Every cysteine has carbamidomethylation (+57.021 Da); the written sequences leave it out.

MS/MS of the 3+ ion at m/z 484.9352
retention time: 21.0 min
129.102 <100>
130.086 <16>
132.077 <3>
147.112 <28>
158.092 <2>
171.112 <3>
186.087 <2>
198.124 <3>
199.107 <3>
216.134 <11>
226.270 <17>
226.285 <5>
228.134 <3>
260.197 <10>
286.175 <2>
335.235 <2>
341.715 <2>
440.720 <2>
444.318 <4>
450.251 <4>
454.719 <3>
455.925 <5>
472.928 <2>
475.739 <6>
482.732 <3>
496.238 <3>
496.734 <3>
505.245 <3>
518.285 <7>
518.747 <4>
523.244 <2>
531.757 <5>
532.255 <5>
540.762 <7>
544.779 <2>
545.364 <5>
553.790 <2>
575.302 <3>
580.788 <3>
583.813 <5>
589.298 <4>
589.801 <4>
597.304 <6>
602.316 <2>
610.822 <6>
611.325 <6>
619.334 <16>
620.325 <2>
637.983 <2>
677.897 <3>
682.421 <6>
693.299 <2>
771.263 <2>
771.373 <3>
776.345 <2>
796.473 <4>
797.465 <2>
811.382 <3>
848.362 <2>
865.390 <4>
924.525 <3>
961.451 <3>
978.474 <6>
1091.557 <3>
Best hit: SKANQQNHTALLK, almost certain, 99%
Share of listed intensity explained: 72%
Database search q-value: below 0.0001
Protein's organism: Chlamydomonas reinhardtii
Stretches of unproven order: N4-Q5
What each peak is: 129.10 (y1-H2O), 130.09 (y1-NH3), 147.11 (y1), 158.09 (int. AN-CO), 186.09 (int. AN), 198.12 (b2-H2O), 199.11 (b2-NH3), 216.13 (b2), 260.20 (y2), 286.18 (int. TAL), 341.72 (y6^2), 444.32 (y4), 454.72 (b8^2), 455.93 (y12^3), 496.24 (b9-H2O^2), 496.73 (b9-NH3^2), 505.25 (b9^2), 518.29 (y9-NH3^2), 531.76 (b10-H2O^2), 532.26 (b10-H2O^2 M+1), 540.76 (b10^2), 545.36 (y5), 575.30 (y10-NH3^2), 583.81 (y10^2), 597.30 (b11^2), 610.82 (y11-NH3^2), 611.33 (y11-NH3^2 M+1), 619.33 (y11^2), 682.42 (y6), 771.37 (b7), 796.47 (y7), 924.53 (y8)

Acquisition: Species in the dataset: Synechocystis sp. PCC 6803 and Chlamydomonas reinhardtii. Experimental condition: extract: co-immunoprecipitation eluate, in-gel trypsin digest. Protease for the digest: trypsin. Fragmentation | HCD.